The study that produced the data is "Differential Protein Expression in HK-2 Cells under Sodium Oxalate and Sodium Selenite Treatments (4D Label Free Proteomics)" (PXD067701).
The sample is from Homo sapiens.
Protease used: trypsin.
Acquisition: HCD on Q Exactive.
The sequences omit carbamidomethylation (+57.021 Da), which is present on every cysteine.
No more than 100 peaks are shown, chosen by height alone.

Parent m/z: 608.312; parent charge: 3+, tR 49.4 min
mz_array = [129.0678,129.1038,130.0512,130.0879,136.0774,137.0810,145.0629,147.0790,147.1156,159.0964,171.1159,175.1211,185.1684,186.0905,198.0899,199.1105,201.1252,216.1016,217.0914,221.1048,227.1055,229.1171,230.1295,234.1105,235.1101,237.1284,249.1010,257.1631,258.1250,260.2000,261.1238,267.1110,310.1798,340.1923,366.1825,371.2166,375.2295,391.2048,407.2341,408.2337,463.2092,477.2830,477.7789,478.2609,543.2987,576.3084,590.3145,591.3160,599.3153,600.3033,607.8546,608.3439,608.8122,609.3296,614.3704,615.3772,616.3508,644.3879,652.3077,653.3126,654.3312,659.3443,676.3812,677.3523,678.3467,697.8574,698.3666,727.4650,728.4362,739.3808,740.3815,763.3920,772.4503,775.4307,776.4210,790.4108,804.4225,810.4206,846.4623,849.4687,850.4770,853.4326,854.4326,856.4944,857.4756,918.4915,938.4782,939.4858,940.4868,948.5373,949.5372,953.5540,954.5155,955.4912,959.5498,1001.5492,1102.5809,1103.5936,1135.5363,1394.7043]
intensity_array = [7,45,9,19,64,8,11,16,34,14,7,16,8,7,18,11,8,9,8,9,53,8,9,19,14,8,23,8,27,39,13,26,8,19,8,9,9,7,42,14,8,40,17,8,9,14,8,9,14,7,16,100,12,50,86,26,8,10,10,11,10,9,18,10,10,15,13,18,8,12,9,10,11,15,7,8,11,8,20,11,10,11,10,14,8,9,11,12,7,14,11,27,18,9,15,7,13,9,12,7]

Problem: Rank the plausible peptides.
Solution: {"GSAGGVYETTQHFIDIK": "high, 99%"}

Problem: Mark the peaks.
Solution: 147.12 = y1; 260.20 = y2; 375.23 = y3; 772.45 = y6; 1001.55 = y8; 1102.58 = y9; 1394.70 = y11; 697.86 = y11^2; 804.42 = y14^2; 145.06 = b2; 216.10 = b3; 129.10 = y1-18; 130.09 = y1-17; 543.30 = y9-17^2; 198.09 = b3-18; 136.08 = immonium Y; 137.08 = immonium Y iso1; 1103.59 = y9 iso1

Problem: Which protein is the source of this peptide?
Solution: Protein ERGIC-53 (LMAN1, P49257), residues 424 to 440.

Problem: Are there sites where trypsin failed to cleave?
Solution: None.

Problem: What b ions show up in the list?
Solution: b2 and b3.